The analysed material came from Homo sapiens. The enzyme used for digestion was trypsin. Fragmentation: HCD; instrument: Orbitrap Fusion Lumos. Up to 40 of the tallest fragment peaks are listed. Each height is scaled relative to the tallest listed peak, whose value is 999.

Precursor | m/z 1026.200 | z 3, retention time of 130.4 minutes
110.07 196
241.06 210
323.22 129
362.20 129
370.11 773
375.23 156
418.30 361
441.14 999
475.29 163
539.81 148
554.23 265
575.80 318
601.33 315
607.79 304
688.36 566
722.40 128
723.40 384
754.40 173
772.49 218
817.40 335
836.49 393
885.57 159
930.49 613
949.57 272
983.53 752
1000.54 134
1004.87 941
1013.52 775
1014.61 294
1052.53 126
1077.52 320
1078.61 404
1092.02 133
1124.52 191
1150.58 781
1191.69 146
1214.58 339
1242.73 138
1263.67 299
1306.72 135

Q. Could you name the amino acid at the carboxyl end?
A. The residue is arginine (R).

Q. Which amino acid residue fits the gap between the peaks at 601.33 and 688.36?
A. Here the gap is 87.03, a match for serine (S) with its residue mass of 87.03.

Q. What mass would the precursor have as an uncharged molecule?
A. The value is 3075.578 Da, the product of (m/z − 1.00728) and 3.

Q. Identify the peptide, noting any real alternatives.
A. [TMTpro]-ITGM[Oxidation]LLEIDNSELLHM[Oxidation]LESPESLR
Certainty: almost certain

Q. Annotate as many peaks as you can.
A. 110.07 -> H immonium; 375.23 -> y3; 418.30 -> b1; 575.80 -> y10-CH4SO++; 601.33 -> y5; 607.79 -> y10++; 688.36 -> y6; 723.40 -> b4; 772.49 -> b5-CH4SO; 817.40 -> y7; 836.49 -> b5; 885.57 -> b6-CH4SO; 930.49 -> y8; 949.57 -> b6; 1000.54 -> b15++; 1004.87 -> p-CH4SO+++; 1013.52 -> y9-CH4SO; 1014.61 -> b7-CH4SO; 1077.52 -> y9; 1078.61 -> b7; 1150.58 -> y10-CH4SO; 1191.69 -> b8; 1214.58 -> y10; 1242.73 -> b9-CH4SO; 1263.67 -> y11-CH4SO; 1306.72 -> b9

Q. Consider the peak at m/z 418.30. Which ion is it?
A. m/z 418.30 is identified as b1, representing the first residue (I), charge 1+.

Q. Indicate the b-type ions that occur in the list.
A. b1, b4, b5, b6, b7, b8, b9 and b15.

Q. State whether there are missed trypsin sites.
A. None.

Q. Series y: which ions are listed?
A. y3, y5, y6, y7, y8, y9 and y10.